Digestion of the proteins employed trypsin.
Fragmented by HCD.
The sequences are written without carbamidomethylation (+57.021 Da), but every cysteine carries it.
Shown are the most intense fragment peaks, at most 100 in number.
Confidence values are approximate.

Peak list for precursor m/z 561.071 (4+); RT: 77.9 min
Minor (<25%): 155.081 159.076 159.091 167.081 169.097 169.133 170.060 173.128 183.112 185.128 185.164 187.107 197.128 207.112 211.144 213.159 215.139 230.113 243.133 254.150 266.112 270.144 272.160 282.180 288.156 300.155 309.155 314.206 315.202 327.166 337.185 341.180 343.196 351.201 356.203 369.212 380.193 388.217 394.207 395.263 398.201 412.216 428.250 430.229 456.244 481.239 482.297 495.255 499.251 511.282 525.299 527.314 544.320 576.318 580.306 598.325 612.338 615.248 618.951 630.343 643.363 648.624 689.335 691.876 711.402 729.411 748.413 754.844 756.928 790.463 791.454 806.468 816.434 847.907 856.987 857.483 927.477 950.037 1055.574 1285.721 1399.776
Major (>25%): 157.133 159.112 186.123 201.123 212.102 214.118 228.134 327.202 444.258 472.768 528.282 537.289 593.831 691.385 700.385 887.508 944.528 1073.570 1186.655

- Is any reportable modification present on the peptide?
  No, nothing to report.

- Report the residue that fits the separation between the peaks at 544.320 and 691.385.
  The peaks are 147.065 apart, matching phenylalanine (F) with residue mass 147.068.

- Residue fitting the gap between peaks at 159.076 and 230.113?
  The step is 71.037; alanine (A) has residue mass 71.037 and matches it.

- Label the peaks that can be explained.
  y(4)+ (388.217) | y(5)+ (544.320) | y(6)+ (691.385) | y(8)+ (887.508) | y(8)++ (444.258) | y(9)+ (944.528) | y(9)++ (472.768) | y(10)+ (1073.570) | y(10)++ (537.289) | y(11)+ (1186.655) | y(11)++ (593.831) | y(12)+ (1285.721) | y(12)++ (643.363) | y(13)+ (1399.776) | y(13)++ (700.385) | y(14)++ (756.928) | y(15)++ (806.468) | y(16)++ (856.987) | y(18)++ (950.037) | b(2)+ (159.076) | b(3)+ (230.113) | b(4)+ (343.196) | b(5)+ (430.229) | b(7)+ (630.343) | b(8)+ (729.411) | y(10)-H2O++ (528.282) | y(13)-NH3++ (691.876) | y(14)-NH3++ (748.413) | b(3)-H2O+ (212.102) | b(5)-H2O+ (412.216) | b(6)-H2O+ (511.282) | b(7)-H2O+ (612.338) | b(8)-H2O+ (711.402) | a(4)+ (315.202) | int. GP (155.081) | int. AI-CO (157.133) | int. SV-CO (159.112) | int. SV-H2O (169.097) | int. PV-CO (169.133) | int. IS-CO (173.128) | int. IS-H2O (183.112) | int. AI (185.128) | int. VL-CO (185.164) | int. NV-CO (186.123) | int. SV (187.107) | int. PV (197.128) | int. IS (201.123) | int. VL (213.159) | int. NV (214.118) | int. IE-CO (215.139) | int. LN (228.134) | int. IE (243.133) | int. GPV (254.150) | int. SVT-H2O (270.144) | int. SAI (272.160) | int. SVT (288.156) | int. IEG (300.155) | int. TVL (314.206) | int. VLN (327.202) | int. TVLN (428.250) | int. NVIE (456.244) | y(16)++ isotope (857.483)

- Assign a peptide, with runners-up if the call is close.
  1) ASAISVTVLNVIEGPVFRPGSK - 99%